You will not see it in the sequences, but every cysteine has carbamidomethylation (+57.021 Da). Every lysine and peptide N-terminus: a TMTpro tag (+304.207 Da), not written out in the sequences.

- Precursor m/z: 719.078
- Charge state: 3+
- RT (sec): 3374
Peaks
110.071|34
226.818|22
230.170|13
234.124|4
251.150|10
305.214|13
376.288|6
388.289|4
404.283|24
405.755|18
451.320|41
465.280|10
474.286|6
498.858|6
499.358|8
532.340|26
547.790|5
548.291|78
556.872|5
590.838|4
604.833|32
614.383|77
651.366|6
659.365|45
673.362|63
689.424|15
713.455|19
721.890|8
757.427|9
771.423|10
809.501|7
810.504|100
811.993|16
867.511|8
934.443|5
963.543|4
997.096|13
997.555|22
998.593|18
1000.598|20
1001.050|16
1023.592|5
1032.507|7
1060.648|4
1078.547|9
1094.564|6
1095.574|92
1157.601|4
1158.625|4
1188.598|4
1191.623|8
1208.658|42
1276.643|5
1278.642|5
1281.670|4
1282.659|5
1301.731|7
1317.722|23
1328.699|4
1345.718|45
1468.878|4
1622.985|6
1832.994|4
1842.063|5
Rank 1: LRDQYDLHPVYK - 99%
Molecular formula: C87[13C]14H157N21[15N]4O26
Share of listed intensity explained: 65%
Backbone bonds with an ion: 7 of 11
Measured neutral mass: 2154.212 Da
Order taken from the database: L1-D3, Q4-D6
Fragment ions: y1 (451.320) | y2 (614.383) | y3 (713.455) | y4 (810.504) | y4 2+ (405.755) | y5 2+ (474.286) | y6 (1060.648) | b3 (689.424) | b6 (1095.574) | b6 2+ (548.291) | b7 (1208.658) | b7 2+ (604.833) | b8 (1345.718) | b8 2+ (673.362) | b9 2+ (721.890) | b10 2+ (771.423) | b6-NH3 (1078.547) | b7-NH3 (1191.623) | b8-NH3 (1328.699) | a8 (1317.722) | int LH (251.150) | imm. H (110.071) | intact tag (305.214)

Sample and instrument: Proteolysis: trypsin. For these measurements the instrument was Orbitrap Fusion Lumos.